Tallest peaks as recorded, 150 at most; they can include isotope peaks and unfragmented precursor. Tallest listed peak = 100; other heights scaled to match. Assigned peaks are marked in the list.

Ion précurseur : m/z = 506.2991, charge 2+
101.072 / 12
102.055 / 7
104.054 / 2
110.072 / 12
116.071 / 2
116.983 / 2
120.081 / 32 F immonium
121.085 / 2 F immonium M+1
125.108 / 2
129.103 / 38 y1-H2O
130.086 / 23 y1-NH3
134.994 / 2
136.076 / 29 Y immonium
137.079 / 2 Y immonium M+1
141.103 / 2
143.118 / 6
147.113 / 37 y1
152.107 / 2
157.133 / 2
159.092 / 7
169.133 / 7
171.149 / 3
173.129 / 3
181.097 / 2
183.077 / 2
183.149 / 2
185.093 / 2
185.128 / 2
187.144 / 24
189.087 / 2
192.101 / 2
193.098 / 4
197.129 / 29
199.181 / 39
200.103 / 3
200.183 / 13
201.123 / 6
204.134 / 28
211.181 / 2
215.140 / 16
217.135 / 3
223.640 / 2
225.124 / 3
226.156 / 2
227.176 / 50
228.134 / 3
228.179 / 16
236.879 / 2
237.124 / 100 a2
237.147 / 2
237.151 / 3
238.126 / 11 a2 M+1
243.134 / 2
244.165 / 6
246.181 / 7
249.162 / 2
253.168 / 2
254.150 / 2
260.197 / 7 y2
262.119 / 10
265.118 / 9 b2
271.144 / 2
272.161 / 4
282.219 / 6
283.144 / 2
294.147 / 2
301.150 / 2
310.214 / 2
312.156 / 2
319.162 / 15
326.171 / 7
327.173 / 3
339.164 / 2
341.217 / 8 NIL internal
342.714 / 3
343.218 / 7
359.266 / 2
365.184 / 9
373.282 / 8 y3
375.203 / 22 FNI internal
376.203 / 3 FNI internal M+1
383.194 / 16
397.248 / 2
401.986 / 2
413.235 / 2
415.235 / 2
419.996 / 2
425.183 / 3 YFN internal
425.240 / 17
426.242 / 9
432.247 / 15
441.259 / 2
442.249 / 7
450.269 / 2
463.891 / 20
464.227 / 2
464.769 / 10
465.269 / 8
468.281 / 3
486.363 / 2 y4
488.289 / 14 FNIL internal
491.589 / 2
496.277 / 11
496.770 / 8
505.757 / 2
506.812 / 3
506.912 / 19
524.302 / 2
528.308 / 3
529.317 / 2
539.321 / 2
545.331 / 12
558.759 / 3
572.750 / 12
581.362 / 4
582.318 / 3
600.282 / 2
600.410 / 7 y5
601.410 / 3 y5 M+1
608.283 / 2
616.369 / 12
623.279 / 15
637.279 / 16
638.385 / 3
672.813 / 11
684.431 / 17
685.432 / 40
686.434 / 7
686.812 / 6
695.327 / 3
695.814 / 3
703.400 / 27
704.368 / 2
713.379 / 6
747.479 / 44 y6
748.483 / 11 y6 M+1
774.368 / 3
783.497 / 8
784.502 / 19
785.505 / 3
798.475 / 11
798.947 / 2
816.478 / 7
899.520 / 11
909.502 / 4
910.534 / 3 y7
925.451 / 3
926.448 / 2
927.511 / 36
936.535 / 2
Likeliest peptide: TYFNILIK
Conf.: confident
Could also be: none close
Mods: none | Formula: C50H78N10O12 | Theoretical neutral mass: 1010.5801 Da | Backbone bonds with an ion: 7 of 7 | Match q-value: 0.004 | Source protein: Nardilysin (Nrdc, Q8BHG1) | Position in protein: 812-819 | Taxon: Mus musculus | Precursor neutral mass: 1010.584 Da

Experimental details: Taxonomy: Mus musculus. The sample: strain: C57BL/10J; extract: SDS lysate, MED FASP LysC and trypsin digest. Proteolysis was carried out with trypsin. The measurements used Q Exactive HF as the mass spectrometer and HCD for fragmentation.